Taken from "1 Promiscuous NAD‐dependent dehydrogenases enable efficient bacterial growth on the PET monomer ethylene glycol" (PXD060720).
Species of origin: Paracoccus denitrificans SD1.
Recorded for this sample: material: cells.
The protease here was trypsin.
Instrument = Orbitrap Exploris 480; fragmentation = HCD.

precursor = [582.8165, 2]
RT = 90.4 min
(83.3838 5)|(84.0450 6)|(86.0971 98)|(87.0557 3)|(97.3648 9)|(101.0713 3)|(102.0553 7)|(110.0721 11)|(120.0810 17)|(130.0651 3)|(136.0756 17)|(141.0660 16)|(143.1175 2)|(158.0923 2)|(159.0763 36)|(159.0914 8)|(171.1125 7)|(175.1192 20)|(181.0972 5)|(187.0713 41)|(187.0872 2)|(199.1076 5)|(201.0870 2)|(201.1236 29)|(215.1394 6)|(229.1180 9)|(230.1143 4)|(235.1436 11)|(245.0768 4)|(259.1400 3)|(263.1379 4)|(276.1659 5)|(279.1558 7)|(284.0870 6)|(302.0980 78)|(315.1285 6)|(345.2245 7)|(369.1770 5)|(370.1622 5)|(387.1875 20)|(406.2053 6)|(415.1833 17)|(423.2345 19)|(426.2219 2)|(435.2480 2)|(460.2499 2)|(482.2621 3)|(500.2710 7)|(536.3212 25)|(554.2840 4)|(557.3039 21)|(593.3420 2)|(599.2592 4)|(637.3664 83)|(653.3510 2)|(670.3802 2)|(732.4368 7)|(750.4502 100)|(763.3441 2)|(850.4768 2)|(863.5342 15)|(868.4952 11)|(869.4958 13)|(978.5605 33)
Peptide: GEDILTLFTR 99%
Mods: none | Formula: C52H85N13O17 | Theoretical neutral mass: 1163.6186 Da | Precursor error: -0.2 ppm | Protein's organism: Paracoccus denitrificans | Residues the ladder does not order: G1-E2
Explained peaks:
(83.3838 5) (?)|(84.0450 6) (imm. E-H2O)|(86.0971 98) (imm. L/I)|(87.0557 3) (?)|(97.3648 9) (?)|(101.0713 3) (?)|(102.0553 7) (imm. E)|(110.0721 11) (?)|(120.0810 17) (imm. F)|(130.0651 3) (?)|(136.0756 17) (?)|(141.0660 16) (?)|(143.1175 2) (?)|(158.0923 2) (y1-NH3)|(159.0763 36) (a2)|(159.0914 8) (?)|(171.1125 7) (?)|(175.1192 20) (y1)|(181.0972 5) (?)|(187.0713 41) (b2)|(187.0872 2) (?)|(199.1076 5) (?)|(201.0870 2) (?)|(201.1236 29) (int(DI-CO))|(215.1394 6) (int(LT))|(229.1180 9) (int(DI))|(230.1143 4) (?)|(235.1436 11) (?)|(245.0768 4) (int(ED))|(259.1400 3) (y2-NH3)|(263.1379 4) (?)|(276.1659 5) (y2)|(279.1558 7) (?)|(284.0870 6) (b3-H2O)|(302.0980 78) (b3)|(315.1285 6) (?)|(345.2245 7) (?)|(369.1770 5) (?)|(370.1622 5) (?)|(387.1875 20) (a4)|(406.2053 6) (y3-NH3)|(415.1833 17) (b4)|(423.2345 19) (y3)|(426.2219 2) (?)|(435.2480 2) (?)|(460.2499 2) (?)|(482.2621 3) (?)|(500.2710 7) (?)|(536.3212 25) (y4)|(554.2840 4) (?)|(557.3039 21) (?)|(593.3420 2) (?)|(599.2592 4) (?)|(637.3664 83) (y5)|(653.3510 2) (?)|(670.3802 2) (?)|(732.4368 7) (y6-H2O)|(750.4502 100) (y6)|(763.3441 2) (?)|(850.4768 2) (?)|(863.5342 15) (y7)|(868.4952 11) (?)|(869.4958 13) (?)|(978.5605 33) (y8)
Probably co-isolated: YVAQDWLPTLPDVAR, charge 3, m/z 581.97; its peaks: 263.1379 b2, 345.2245 y3, 460.2499 y4, 557.3039 y5, 763.3441 b6